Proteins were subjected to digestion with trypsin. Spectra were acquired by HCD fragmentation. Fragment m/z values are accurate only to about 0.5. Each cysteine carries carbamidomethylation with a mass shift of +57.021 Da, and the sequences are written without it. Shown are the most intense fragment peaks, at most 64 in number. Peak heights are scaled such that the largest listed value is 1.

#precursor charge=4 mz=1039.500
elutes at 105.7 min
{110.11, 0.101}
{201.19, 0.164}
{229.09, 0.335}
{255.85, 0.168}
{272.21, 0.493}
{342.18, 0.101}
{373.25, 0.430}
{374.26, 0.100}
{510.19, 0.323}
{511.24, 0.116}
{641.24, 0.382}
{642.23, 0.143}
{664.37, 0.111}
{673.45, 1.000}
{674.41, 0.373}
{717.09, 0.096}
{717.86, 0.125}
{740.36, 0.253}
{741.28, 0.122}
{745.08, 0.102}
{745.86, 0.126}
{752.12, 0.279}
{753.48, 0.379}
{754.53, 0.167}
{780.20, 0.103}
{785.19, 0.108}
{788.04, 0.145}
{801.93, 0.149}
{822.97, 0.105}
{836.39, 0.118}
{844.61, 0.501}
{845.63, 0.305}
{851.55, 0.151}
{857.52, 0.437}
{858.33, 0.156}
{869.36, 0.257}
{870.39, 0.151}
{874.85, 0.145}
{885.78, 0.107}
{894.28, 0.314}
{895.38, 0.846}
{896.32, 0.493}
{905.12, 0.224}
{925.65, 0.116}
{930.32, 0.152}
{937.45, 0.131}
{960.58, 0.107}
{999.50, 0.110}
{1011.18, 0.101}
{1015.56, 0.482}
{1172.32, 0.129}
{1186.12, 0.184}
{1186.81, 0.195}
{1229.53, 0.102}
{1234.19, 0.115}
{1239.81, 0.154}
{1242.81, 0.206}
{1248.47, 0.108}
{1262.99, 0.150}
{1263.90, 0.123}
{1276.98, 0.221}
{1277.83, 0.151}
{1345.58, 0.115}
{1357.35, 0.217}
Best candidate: EVLPASPRPDQSRPTGVPTPTSVLS(ph)CPSYEEVMHTPR
Chance of being right: 0.55
Alternatives: EVLPASPRPDQSRPTGVPTPTS(ph)VLSCPSYEEVMHTPR 0.25; EVLPASPRPDQSRPTGVPT(ph)PTSVLSCPSYEEVMHTPR 0.05; EVLPAS(ph)PRPDQSRPTGVPTPTSVLSCPSYEEVMHTPR 0.05
Precursor neutral mass: 4153.971 Da
Interpreted peaks (best match):
{110.11, 0.101} imm(H)
{201.19, 0.164} unknown
{229.09, 0.335} b2
{255.85, 0.168} y4++ or b5++
{272.21, 0.493} y2
{342.18, 0.101} b3
{373.25, 0.430} y3
{374.26, 0.100} y3 13C
{510.19, 0.323} y4
{511.24, 0.116} y4 13C
{641.24, 0.382} y5
{642.23, 0.143} y5 13C
{664.37, 0.111} unknown
{673.45, 1.000} y11++
{674.41, 0.373} unknown
{717.09, 0.096} unknown
{717.86, 0.125} unknown
{740.36, 0.253} y6
{741.28, 0.122} y6 13C
{745.08, 0.102} unknown
{745.86, 0.126} unknown
{752.12, 0.279} unknown
{753.48, 0.379} y12++
{754.53, 0.167} unknown
{780.20, 0.103} unknown
{785.19, 0.108} unknown
{788.04, 0.145} y13-H3PO4++
{801.93, 0.149} unknown
{822.97, 0.105} unknown
{836.39, 0.118} unknown
{844.61, 0.501} y14-H3PO4++ or b16++
{845.63, 0.305} unknown
{851.55, 0.151} unknown
{857.52, 0.437} unknown
{858.33, 0.156} unknown
{869.36, 0.257} y7
{870.39, 0.151} y7 13C
{874.85, 0.145} unknown
{885.78, 0.107} unknown
{894.28, 0.314} b17++ or y15-H3PO4++
{895.38, 0.846} unknown
{896.32, 0.493} unknown
{905.12, 0.224} unknown
{925.65, 0.116} unknown
{930.32, 0.152} unknown
{937.45, 0.131} unknown
{960.58, 0.107} unknown
{999.50, 0.110} unknown
{1011.18, 0.101} unknown
{1015.56, 0.482} unknown
{1172.32, 0.129} unknown
{1186.12, 0.184} b23++
{1186.81, 0.195} unknown
{1229.53, 0.102} unknown
{1234.19, 0.115} y21++
{1239.81, 0.154} y33+++
{1242.81, 0.206} unknown
{1248.47, 0.108} y10
{1262.99, 0.150} y22++
{1263.90, 0.123} unknown
{1276.98, 0.221} b25-H3PO4++ or y35-H3PO4+++
{1277.83, 0.151} unknown
{1345.58, 0.115} y11
{1357.35, 0.217} unknown